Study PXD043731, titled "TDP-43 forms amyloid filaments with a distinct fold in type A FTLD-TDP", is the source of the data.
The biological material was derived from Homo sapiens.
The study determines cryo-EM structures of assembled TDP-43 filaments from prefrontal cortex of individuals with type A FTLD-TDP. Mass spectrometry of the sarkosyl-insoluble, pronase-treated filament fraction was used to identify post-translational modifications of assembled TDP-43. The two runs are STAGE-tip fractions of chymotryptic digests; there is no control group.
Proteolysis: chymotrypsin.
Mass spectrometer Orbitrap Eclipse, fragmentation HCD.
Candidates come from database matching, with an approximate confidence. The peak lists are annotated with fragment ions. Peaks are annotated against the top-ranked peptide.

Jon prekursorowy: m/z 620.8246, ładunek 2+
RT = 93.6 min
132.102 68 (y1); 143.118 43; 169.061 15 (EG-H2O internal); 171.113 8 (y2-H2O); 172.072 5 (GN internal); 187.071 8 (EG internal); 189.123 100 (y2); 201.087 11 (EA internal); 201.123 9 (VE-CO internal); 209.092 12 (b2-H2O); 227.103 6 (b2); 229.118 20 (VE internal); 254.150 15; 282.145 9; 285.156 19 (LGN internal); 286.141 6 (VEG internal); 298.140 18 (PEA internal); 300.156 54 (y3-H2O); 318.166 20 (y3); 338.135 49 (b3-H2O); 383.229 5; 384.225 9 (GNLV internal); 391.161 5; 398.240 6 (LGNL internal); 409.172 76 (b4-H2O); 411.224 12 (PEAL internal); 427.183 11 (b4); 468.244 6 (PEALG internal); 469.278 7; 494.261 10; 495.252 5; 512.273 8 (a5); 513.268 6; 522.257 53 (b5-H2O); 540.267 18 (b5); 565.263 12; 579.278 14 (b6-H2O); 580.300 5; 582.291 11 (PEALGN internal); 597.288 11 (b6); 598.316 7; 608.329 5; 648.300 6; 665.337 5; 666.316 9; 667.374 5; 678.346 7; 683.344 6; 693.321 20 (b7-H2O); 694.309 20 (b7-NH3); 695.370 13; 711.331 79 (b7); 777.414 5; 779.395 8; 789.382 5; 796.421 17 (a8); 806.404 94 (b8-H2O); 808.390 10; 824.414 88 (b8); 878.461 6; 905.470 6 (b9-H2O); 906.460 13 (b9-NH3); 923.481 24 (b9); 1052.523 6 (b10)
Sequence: EPEALGNLVEGL [0.99]
Elemental formula: C54H89N13O20
Monoisotopic mass: 1239.6347 Da
Precursor mass error: -0.0 ppm
Share of listed intensity explained: 83%
Backbone bonds with an ion: 9 of 11
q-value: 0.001
Precursor neutral mass: 1239.635 Da
Residues whose order the peaks leave open: E1-P2, E3-A4